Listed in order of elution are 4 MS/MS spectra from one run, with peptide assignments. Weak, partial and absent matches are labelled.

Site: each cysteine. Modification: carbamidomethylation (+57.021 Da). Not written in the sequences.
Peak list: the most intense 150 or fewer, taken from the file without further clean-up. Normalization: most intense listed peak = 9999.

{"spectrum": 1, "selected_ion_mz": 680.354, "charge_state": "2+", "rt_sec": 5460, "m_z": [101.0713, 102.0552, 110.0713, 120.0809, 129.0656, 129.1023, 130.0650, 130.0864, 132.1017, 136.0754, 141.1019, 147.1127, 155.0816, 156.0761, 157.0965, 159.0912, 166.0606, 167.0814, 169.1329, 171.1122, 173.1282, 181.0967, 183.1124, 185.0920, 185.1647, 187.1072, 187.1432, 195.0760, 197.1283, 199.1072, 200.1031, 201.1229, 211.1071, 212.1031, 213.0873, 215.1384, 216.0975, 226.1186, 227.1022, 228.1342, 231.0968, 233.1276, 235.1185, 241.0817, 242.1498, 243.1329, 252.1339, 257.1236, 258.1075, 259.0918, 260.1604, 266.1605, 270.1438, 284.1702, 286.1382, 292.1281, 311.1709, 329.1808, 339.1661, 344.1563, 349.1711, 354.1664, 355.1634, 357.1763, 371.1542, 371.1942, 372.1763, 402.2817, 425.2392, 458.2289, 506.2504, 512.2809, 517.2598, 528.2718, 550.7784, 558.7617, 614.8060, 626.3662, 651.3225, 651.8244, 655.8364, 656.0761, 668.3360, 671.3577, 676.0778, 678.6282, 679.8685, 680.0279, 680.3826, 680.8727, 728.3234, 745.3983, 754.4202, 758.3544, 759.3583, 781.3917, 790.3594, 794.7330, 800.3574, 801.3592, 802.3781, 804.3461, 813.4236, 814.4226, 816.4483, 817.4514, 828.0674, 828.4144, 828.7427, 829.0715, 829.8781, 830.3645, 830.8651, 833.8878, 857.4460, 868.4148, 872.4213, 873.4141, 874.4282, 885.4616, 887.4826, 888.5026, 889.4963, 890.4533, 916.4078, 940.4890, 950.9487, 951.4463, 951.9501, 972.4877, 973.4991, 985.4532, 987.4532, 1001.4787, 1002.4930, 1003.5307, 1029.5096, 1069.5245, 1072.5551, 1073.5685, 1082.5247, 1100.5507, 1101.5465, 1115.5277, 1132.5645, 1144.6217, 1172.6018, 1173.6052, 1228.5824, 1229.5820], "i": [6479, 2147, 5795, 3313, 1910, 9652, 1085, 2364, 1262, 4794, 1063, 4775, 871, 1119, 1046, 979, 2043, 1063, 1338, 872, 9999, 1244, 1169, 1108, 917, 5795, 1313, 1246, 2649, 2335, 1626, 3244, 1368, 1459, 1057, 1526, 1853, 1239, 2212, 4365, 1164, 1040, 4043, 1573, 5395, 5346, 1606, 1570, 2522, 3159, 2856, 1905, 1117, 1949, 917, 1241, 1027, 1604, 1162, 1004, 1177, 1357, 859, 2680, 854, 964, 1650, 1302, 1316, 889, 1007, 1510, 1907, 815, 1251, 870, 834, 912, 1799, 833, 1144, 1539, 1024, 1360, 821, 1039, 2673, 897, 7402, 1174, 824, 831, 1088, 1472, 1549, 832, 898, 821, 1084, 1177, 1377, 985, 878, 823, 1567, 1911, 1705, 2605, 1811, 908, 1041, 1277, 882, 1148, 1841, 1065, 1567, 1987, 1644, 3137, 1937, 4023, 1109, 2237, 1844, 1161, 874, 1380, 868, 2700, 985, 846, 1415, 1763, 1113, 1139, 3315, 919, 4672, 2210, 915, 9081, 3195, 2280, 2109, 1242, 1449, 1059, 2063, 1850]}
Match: INEIRQMSGAQI, 99%
Chemical formula: C56H98N18O19S; Calculated monoisotopic mass: 1358.6976 Da
Labelled peaks: 132.1017 [y1], 260.1604 [y2], 890.4533 [y8], 1003.5307 [y9], 228.1342 [b2], 357.1763 [b3], 626.3662 [b5], 754.4202 [b6], 885.4616 [b7], 972.4877 [b8], 1029.5096 [b9], 1100.5507 [b10], 550.7784 [b10++], 614.8060 [b11++], 242.1498 [y2-H2O], 243.1329 [y2-NH3], 371.1942 [y4-NH3], 458.2289 [y5-NH3], 211.1071 [b2-NH3], 339.1661 [b3-H2O], 506.2504 [b9-H2O++], 329.1808 [a3], 1072.5551 [a10], 216.0975 [int. SGA], 257.1236 [int. GAQ], 344.1563 [int. SGAQ], 101.0713 [imm. Q], 102.0552 [imm. E], 973.4991 [b8 13C], 1101.5465 [b10 13C]

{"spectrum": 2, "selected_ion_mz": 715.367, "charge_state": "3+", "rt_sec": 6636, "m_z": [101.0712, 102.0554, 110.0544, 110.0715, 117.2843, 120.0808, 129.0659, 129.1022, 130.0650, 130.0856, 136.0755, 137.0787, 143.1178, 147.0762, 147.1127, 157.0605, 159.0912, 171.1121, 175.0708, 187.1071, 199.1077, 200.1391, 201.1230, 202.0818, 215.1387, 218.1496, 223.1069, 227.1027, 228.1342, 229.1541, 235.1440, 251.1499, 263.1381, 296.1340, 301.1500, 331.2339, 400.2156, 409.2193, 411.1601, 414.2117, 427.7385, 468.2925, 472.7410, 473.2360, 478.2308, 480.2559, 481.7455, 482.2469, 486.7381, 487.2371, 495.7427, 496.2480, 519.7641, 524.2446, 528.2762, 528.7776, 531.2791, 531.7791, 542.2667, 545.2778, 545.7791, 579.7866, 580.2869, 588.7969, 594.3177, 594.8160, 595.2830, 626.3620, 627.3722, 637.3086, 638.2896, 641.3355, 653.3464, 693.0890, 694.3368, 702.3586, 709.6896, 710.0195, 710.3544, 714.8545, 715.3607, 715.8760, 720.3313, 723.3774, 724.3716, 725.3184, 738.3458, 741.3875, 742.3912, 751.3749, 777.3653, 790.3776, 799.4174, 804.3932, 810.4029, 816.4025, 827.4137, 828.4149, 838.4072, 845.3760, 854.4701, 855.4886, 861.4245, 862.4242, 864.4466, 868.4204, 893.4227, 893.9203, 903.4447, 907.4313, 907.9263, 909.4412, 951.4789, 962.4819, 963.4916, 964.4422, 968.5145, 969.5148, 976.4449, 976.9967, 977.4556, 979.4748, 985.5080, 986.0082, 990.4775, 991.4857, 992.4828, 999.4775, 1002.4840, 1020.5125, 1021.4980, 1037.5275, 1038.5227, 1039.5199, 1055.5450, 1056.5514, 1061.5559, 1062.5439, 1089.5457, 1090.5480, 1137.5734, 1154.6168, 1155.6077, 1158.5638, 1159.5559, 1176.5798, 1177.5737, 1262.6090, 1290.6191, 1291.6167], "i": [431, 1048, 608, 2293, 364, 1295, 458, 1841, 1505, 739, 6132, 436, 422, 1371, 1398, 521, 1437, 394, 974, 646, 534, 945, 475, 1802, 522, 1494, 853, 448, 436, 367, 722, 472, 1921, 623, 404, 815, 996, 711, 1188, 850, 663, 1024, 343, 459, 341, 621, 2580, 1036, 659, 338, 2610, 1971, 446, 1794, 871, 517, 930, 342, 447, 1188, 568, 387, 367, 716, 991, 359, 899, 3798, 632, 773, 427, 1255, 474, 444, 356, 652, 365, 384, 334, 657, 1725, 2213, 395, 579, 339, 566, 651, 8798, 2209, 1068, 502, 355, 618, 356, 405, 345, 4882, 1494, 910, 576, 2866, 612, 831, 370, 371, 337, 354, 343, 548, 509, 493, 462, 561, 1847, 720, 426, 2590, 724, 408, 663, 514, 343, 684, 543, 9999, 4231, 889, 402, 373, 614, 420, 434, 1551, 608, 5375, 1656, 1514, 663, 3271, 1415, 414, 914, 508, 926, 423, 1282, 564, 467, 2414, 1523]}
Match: no peptide assigned

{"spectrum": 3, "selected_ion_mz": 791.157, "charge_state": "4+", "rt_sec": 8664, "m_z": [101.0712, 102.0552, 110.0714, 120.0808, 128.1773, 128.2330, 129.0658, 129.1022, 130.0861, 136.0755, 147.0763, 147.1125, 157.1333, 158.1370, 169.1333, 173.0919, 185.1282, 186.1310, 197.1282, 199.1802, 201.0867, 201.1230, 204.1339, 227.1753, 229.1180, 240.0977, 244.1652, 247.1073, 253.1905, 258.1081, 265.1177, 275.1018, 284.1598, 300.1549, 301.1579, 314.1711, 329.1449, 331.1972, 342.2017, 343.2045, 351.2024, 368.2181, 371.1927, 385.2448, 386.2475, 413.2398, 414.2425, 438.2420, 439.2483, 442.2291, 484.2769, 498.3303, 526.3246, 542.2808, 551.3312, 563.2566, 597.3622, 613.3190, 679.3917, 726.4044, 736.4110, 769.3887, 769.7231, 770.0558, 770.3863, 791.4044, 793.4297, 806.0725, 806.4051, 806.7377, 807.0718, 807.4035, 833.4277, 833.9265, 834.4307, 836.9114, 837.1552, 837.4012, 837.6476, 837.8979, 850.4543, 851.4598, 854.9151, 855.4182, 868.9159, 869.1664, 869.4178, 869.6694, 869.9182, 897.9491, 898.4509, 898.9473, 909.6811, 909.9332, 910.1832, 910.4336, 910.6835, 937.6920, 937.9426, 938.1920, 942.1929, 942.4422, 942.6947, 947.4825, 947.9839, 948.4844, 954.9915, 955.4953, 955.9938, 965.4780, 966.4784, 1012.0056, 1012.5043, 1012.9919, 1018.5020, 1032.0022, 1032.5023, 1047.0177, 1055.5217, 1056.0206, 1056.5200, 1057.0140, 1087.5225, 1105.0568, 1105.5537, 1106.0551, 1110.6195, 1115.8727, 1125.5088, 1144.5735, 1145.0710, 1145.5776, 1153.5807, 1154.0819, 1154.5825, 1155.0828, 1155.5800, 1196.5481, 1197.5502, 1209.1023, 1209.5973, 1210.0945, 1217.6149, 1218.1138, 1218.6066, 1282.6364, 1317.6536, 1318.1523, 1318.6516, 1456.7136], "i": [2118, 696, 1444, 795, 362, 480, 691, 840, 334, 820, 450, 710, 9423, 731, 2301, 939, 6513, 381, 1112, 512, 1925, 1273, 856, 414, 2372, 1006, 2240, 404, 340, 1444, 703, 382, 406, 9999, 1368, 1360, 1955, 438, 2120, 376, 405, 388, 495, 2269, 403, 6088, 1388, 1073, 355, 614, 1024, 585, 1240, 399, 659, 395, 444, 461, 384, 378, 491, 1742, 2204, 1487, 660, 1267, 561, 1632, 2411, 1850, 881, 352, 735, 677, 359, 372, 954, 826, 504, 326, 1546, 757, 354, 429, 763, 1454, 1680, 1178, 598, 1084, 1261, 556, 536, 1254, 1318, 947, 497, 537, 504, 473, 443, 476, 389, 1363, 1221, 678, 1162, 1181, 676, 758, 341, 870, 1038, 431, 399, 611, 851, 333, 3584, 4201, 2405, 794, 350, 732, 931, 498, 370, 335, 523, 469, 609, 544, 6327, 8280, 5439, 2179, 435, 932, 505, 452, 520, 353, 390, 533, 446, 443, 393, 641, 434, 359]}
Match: not identified

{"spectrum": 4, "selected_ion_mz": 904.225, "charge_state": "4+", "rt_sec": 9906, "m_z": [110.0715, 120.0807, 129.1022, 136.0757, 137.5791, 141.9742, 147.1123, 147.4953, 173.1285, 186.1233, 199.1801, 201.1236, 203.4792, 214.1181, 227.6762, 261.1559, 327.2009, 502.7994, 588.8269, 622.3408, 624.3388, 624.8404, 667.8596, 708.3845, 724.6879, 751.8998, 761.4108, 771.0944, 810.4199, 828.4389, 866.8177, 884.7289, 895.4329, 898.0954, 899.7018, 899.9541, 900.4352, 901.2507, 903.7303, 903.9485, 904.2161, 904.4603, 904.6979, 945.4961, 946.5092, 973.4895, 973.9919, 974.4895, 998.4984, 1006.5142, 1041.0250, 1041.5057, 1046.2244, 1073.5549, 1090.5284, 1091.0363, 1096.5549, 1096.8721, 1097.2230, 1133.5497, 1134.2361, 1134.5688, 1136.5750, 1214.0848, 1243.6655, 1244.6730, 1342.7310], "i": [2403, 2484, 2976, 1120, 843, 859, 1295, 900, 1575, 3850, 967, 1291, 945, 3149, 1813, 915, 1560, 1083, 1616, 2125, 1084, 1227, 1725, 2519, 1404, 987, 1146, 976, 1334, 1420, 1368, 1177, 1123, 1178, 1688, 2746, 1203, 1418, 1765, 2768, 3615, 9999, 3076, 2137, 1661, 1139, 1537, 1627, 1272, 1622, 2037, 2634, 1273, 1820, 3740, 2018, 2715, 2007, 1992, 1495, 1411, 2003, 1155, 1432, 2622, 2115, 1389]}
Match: NVLHSARLLGDASVSFTENCVVGIQANTERINK at M+1, 90%
Chemical formula: C153H254N48O51S; Calculated monoisotopic mass: 3611.8478 Da
Labelled peaks: 147.1123 [y1], 261.1559 [y2], 945.4961 [y8], 1073.5549 [y9], 1243.6655 [y11], 1342.7310 [y12], 973.4895 [y17++], 1090.5284 [y19++], 214.1181 [b2], 327.2009 [b3], 622.3408 [b6], 502.7994 [b9++], 588.8269 [b11++], 624.3388 [b12++], 667.8596 [b13++], 1006.5142 [b19++], 724.6879 [b20+++], 1214.0848 [b23++], 129.1022 [y1-H2O], 761.4108 [b7-NH3], 708.3845 [b14-H2O++], 751.8998 [b15-H2O++], 186.1233 [a2], 899.7018 [precursor-NH3++++], 110.0715 [imm. H], 120.0807 [imm. F], 624.8404 [b12++ 13C], 899.9541 [precursor-NH3++++ 13C], 973.9919 [y17++ 13C], 974.4895 [y17++ 13C2], 1091.0363 [y19++ 13C], 1244.6730 [y11 13C]

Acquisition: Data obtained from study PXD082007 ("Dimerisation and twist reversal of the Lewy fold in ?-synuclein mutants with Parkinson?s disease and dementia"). The material is from Homo sapiens. Sarkosyl-insoluble pellets dissolved in hexafluoroisopropanol, dried, reduced/alkylated in urea, digested with Lys-C then trypsin, desalted on C18/Poros R3 stage tips; label-free LC-MS/MS on Q Exactive Plus Orbitrap. Sample conditions: material: brain; extract: sarkosyl-insoluble fraction; method: label-free LC-MS/MS, Q Exactive Plus. Proteolysis was carried out with trypsin. Fragmentation method: HCD.